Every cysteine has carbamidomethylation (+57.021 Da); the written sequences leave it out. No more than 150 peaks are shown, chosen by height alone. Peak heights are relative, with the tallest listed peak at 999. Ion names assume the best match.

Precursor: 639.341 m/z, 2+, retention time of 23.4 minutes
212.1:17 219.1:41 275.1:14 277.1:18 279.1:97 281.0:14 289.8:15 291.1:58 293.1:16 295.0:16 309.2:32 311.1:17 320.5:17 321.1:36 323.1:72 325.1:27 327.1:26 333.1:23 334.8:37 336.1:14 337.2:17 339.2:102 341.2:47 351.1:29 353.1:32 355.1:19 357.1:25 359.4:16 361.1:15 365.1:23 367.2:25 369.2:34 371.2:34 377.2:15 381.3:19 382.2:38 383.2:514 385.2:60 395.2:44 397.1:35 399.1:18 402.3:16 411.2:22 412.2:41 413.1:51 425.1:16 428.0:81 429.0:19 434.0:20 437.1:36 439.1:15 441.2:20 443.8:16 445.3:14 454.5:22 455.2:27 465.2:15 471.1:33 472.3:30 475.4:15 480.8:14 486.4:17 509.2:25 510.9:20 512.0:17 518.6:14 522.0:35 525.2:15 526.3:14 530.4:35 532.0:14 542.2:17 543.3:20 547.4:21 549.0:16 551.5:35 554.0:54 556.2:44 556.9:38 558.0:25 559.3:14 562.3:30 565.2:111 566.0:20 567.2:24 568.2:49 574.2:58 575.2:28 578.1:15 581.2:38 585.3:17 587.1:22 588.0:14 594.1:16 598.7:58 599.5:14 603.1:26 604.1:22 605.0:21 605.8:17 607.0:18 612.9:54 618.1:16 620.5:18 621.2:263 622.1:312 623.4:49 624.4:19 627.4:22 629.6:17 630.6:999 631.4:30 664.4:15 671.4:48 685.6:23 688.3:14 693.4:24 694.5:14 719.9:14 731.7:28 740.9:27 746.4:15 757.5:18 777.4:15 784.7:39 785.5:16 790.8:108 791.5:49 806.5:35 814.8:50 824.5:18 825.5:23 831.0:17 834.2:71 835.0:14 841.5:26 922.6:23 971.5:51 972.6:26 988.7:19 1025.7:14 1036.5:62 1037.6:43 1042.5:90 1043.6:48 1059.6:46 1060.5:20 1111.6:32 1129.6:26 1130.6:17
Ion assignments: y2 219.1, b3-H2O 339.2, b3 357.1, y4 437.1, b4-NH3 455.2, y6-H2O 547.4, y6 565.2, y6 isotope 566.0, b5-H2O 567.2, b5-NH3 568.2, parent-H2O++ 630.6, y7 693.4, y7 isotope 694.5, y8 806.5, b8 841.5, b9-NH3 971.5, b9-NH3 isotope 972.6, y10 1036.5, y10 isotope 1037.6, b10-NH3 1042.5, b10-NH3 isotope 1043.6, b10 1059.6, b10 isotope 1060.5, b11-NH3 1129.6, b11-NH3 isotope 1130.6
Hits:
* QLDDLKGAFASL, 0.99
Molecular formula: C57H92N14O19 | Calculated monoisotopic mass: 1276.6663 Da | Matched intensity: 31% | Bond coverage: 7 of 11 | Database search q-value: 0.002 | Protein match: Hemoglobin fetal subunit beta (P02081) | Species: Bos taurus | Specificity: one end was not made by the enzyme

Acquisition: Sample origin: Homo sapiens. Sample details: strain: U1 (HIV-1 infected promonocytic cell line); material: cell lysate, monocytes; treatment: biotinylated cannabidiol bait; extract: streptavidin pull-down, low salt wash (TNE50 + 0.1% NP40). For digestion, trypsin was used. Acquired on Orbitrap Fusion with CID. The fragment scans are low resolution (about ±0.5 m/z).